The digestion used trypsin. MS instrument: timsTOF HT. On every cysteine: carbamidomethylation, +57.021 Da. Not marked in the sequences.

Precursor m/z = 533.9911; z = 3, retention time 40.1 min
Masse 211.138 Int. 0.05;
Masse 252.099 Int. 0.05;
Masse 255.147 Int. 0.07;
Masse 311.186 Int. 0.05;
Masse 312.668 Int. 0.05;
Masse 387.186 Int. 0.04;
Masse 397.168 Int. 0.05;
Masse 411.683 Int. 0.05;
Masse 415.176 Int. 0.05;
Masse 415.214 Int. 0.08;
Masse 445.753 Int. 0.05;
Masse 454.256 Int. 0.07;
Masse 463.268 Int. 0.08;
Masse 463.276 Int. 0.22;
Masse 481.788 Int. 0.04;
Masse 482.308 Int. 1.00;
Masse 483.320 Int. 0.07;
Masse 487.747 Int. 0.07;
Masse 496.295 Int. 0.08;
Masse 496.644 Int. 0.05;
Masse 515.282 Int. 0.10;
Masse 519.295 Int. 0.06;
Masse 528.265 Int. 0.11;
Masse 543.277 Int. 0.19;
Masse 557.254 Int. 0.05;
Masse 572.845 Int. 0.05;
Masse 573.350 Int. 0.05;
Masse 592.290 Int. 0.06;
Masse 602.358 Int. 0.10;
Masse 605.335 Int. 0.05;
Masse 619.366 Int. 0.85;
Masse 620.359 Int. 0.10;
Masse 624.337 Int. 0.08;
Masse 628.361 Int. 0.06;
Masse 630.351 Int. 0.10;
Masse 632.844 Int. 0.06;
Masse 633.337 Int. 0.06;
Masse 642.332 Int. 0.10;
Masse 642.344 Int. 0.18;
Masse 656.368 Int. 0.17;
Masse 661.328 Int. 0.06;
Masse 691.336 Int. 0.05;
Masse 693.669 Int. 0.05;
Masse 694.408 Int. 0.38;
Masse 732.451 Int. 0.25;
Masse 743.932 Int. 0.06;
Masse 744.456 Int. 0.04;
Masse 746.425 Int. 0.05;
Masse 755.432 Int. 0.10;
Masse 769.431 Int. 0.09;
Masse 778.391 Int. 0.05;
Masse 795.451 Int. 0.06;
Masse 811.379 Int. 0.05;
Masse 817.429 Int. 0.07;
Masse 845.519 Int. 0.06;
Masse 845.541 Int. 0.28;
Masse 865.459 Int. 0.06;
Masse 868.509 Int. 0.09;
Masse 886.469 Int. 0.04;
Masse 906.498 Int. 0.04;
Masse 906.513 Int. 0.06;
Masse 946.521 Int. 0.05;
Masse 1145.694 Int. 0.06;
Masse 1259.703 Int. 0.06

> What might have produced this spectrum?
{"LVKDDAIILHPLPR": "99%"}

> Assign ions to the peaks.
y2-NH3 = 255.15 | b6-H2O 2+ = 312.67 | y12 3+ = 463.28 | y4 = 482.31 | y13 3+ = 496.30 | y10 2+ = 572.85 | y10 2+ iso1 = 573.35 | y5 = 619.37 | b6-H2O = 624.34 | y11 2+ = 630.35 | b6 = 642.34 | y12 2+ = 694.41 | y6 = 732.45 | y13 2+ = 743.93 | b7 = 755.43 | y7 = 845.54 | b8 = 868.51 | y11 = 1259.70